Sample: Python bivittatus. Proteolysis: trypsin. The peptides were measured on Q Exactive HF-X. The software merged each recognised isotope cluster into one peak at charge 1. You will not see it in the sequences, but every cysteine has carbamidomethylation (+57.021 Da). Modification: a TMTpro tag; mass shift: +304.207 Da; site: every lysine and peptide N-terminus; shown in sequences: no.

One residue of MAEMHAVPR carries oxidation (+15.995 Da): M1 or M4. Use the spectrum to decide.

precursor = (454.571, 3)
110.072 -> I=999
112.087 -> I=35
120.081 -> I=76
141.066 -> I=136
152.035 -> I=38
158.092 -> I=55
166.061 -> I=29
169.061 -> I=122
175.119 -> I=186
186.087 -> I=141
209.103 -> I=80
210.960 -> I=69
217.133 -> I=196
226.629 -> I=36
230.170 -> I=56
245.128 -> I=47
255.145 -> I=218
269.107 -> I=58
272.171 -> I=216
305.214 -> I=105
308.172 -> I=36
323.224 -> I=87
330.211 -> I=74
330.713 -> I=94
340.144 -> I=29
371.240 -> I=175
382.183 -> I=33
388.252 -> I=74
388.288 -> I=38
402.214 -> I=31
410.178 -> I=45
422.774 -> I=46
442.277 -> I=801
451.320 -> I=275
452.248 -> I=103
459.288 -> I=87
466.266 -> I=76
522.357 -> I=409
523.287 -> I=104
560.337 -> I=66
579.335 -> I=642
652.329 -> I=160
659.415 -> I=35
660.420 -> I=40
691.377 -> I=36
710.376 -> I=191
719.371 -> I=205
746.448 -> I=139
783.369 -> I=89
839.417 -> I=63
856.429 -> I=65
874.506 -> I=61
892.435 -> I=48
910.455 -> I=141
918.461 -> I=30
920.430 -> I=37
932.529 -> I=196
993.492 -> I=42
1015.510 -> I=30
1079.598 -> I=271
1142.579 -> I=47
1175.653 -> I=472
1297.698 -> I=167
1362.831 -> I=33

There is a fit between b3 at 652.329, y6 at 710.376 and y8 at 910.455 and M1, and none between b3 at 652.329, y6 at 710.376 and y8 at 910.455 and M4. The modification is located at M1, i.e. M(ox)AEMHAVPR.

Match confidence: very high, 99%
Explained peaks:
| m/z | ion |
|---|---|
| 110.072 | imm H |
| 112.087 | imm R-NH3 |
| 158.092 | y1-NH3 |
| 175.119 | y1 |
| 209.103 | internal HA |
| 255.145 | y2-NH3 |
| 269.107 | internal MH |
| 272.171 | y2 |
| 305.214 | tag ion |
| 308.172 | internal HAV |
| 340.144 | internal MHA |
| 371.240 | y3 |
| 442.277 | y4 |
| 452.248 | b1 |
| 459.288 | b2-CH4SO |
| 523.287 | b2 |
| 579.335 | y5 |
| 652.329 | b3 |
| 710.376 | y6 |
| 719.371 | b4-CH4SO |
| 783.369 | b4 |
| 839.417 | y7 |
| 856.429 | b5-CH4SO |
| 892.435 | a5 |
| 910.455 | y8 |
| 920.430 | b5 |